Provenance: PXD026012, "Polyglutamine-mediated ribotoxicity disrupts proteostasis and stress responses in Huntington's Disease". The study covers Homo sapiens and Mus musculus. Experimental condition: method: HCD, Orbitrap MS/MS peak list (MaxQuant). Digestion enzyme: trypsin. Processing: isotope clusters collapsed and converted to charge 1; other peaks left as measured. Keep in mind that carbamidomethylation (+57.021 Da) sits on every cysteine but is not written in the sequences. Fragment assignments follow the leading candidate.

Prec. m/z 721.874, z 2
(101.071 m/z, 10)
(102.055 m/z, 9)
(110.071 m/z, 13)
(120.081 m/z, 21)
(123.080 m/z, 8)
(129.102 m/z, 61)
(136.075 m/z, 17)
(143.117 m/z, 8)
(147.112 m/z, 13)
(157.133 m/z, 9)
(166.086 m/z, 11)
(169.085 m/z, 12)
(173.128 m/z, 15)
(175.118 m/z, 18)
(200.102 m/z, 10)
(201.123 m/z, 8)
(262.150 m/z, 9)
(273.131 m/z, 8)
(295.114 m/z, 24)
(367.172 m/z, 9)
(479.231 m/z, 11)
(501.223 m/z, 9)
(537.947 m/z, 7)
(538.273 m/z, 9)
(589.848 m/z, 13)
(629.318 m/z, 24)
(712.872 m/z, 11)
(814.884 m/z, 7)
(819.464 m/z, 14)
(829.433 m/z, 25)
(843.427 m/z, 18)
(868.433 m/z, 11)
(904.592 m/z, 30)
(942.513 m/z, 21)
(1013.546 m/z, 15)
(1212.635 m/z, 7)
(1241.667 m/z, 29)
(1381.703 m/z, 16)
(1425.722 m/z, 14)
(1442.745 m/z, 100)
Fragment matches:
175.118 → y1
629.318 → y5
829.433 → y6
942.513 → y7
1013.546 → y8
1212.635 → y10
501.223 → b5
102.055 → a1
712.872 → parent-H2O^2+
101.071 → Imm-Q
110.071 → Imm-H
Rank 1: ETAQAIK(lac)GM(ox)HIR
Assignment confidence: 0.75
Other candidates: none
Precursor neutral mass: 1441.733 Da